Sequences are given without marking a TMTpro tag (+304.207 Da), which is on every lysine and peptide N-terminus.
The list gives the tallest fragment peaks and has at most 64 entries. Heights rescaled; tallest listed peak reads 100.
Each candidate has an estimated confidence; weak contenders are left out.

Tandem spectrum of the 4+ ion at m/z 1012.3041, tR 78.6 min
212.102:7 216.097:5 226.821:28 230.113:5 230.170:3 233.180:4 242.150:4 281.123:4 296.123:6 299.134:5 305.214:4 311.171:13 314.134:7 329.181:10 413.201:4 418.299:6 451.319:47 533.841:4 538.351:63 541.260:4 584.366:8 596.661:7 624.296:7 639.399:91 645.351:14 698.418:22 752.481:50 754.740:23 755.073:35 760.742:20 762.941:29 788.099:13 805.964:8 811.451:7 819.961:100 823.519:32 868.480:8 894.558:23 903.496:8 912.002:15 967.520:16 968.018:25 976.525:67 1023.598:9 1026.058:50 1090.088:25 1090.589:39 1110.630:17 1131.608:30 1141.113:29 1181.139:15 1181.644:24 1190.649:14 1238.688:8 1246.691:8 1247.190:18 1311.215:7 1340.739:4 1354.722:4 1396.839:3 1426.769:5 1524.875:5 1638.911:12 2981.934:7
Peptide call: IKSETLDENPSEVQTVLQSTQSEAALTSK
Est. probability: 0.99
PTMs: only the fixed ones
Formula: C155[13C]21H296N38[15N]6O62
Theoretical neutral mass: 4045.1888 Da
Matched intensity: 81%
Bond coverage: 22 of 28
Source protein: Outer membrane protein beta-barrel domain-containing protein (Bd0100, Q6MRI0)
Position in protein: 87-115
Organism: Bdellovibrio bacteriovorus
Precursor neutral mass: 4045.187 Da
Order not fixed by the main ion series: K2-E4, L6-D7, T15-L17, S19-T20
Ions assigned:
212.102 → internal NP
216.097 → internal QS
230.113 → internal QT
242.150 → internal LQ
281.123 → internal NPS-H2O
296.123 → internal PSE-H2O
299.134 → internal NPS
305.214 → tag ion
311.171 → internal VQT-H2O
314.134 → internal PSE
329.181 → internal VQT
413.201 → internal PSEV
418.299 → b1
451.319 → y1
533.841 → b4(2+)
538.351 → y2
541.260 → internal PSEVQ
584.366 → b5(2+)
639.399 → y3
698.418 → b7(2+)
752.481 → y4
762.941 → b8(2+)
811.451 → b9-NH3(2+)
819.961 → b9(2+)
823.519 → y5
868.480 → b10(2+)
894.558 → y6
903.496 → b11-NH3(2+)
912.002 → b11(2+)
967.520 → b12-H2O(2+)
968.018 → b12-NH3(2+)
976.525 → b12(2+)
1023.598 → y7
1026.058 → b13(2+)
1090.088 → b14(2+)
1090.589 → b14(2+) isotope
1110.630 → y8
1131.608 → b15-H2O(2+)
1181.139 → b16-H2O(2+)
1181.644 → b16-H2O(2+) isotope
1238.688 → y9
1246.691 → b17(2+)
1247.190 → b17(2+) isotope
1426.769 → y11
1524.875 → b8
1638.911 → b9

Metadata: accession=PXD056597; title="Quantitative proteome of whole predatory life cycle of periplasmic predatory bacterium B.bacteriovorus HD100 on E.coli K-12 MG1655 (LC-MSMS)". Source organism: Bdellovibrio bacteriovorus HD100. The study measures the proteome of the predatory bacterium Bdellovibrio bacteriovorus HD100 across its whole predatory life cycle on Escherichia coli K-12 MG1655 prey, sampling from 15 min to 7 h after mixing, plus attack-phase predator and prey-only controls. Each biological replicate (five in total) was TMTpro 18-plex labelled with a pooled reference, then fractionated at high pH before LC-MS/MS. The sample: strain: HD100 and K-12 MG1655; material: cell pellet; genotype: wild type; medium: Ca/HEPES buffer. The peptides come from proteins digested with trypsin. MS instrument: Orbitrap Fusion Lumos.